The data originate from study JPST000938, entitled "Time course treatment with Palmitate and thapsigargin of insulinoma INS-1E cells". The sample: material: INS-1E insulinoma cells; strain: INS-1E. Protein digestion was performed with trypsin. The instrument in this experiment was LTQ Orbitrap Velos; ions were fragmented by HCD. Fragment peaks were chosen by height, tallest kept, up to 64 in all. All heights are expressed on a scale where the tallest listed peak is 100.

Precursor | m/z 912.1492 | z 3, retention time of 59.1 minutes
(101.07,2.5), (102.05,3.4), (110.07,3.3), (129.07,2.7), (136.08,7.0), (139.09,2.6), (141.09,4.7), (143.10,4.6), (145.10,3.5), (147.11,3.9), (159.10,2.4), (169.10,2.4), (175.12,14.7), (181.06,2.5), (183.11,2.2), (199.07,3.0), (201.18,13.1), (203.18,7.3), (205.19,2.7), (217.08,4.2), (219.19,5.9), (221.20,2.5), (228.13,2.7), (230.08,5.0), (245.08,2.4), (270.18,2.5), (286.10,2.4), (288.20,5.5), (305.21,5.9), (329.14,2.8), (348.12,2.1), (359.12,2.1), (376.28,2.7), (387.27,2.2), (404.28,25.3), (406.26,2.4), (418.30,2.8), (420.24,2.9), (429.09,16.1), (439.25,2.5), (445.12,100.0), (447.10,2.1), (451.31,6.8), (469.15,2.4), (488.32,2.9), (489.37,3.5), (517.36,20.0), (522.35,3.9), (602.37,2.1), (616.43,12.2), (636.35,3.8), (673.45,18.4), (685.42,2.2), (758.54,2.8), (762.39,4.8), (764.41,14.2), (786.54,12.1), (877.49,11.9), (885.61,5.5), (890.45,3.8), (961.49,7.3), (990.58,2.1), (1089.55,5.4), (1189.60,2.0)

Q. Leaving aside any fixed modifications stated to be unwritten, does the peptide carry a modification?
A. Yes, this peptide has an iTRAQ 8-plex tag on the N-terminus and carbamidomethylation on C17.

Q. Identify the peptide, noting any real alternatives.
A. [+304.2054]-VLVGLVNDESSEVQAQC[+57.0215]NTVLR
Reliability: 99%

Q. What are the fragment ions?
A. y1 (175.12) | y2 (288.20) | y3 (387.27) | y4 (488.32) | y5 (602.37) | y6 (762.39) | y7 (890.45) | y8 (961.49) | y9 (1089.55) | b1 (404.28) | b2 (517.36) | b3 (616.43) | b4 (673.45) | b5 (786.54) | b6 (885.61) | a1 (376.28) | a2 (489.37) | a5 (758.54) | int(LVG) (270.18) | int(VND) (329.14) | int(NDE) (359.12) | imm. Q (101.07) | imm. E (102.05) | intact tag (305.21)

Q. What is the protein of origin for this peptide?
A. TELO2-interacting protein 1 homolog (Tti1, A6JWU6, Rattus norvegicus), residues 335 to 356.

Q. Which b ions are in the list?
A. b1, b2, b3, b4, b5 and b6.

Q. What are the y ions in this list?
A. y1, y2, y3, y4, y5, y6, y7, y8 and y9.

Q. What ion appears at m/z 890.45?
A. The identity of the m/z 890.45 peak is y7: the last 7 residues (QCNTVLR), charge 1+.